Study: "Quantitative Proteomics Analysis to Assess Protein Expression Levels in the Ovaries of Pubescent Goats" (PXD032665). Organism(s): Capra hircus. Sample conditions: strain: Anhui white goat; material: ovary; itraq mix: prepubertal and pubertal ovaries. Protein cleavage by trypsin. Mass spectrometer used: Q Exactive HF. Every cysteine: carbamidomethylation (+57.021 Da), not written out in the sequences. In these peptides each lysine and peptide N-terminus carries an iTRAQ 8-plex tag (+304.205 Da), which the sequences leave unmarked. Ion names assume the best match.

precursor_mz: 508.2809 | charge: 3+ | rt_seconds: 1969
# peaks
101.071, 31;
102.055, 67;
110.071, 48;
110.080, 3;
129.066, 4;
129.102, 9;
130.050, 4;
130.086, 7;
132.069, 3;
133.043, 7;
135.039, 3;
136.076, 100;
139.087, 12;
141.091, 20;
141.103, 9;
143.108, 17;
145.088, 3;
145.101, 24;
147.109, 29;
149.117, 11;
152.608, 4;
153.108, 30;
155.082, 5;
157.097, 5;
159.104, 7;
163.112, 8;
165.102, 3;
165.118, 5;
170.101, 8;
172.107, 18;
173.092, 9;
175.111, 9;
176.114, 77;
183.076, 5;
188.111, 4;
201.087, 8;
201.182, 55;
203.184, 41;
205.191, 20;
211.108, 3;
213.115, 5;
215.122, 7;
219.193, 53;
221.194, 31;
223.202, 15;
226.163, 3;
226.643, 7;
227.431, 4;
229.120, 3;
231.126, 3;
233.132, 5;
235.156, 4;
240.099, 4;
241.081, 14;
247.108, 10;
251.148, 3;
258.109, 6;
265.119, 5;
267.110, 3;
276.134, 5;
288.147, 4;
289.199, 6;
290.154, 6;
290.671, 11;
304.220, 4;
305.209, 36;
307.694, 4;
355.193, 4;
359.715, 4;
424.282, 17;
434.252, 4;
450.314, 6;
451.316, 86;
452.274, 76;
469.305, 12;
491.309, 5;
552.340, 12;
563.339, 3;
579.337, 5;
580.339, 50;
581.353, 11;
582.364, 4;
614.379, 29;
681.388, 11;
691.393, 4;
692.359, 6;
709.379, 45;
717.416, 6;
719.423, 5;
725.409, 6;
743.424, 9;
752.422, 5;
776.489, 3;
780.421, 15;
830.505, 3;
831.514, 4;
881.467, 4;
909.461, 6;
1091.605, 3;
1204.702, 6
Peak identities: immonium Y at 136.076, y1 at 451.316, b1 at 452.274, immonium E at 102.055, b2 at 580.339, b3 at 709.379, immonium Q at 101.071, y2 at 614.379, a1 at 424.282, b4 at 780.421, a2 at 552.340, a3 at 681.388, y3 at 743.424, y3-H2O at 725.409, b3-NH3 at 692.359, b5 at 909.461, a4 at 752.422, a5 at 881.467, y2^2 at 307.694, y1^2 at 226.163
Peptide call: FQEAEYK (prob. 99%)
Modified residues: only the fixed ones
Chemical formula: C56[13C]14H107N15[15N]2O20
Precursor error: -5.2 ppm
Order not fixed by the main ion series: none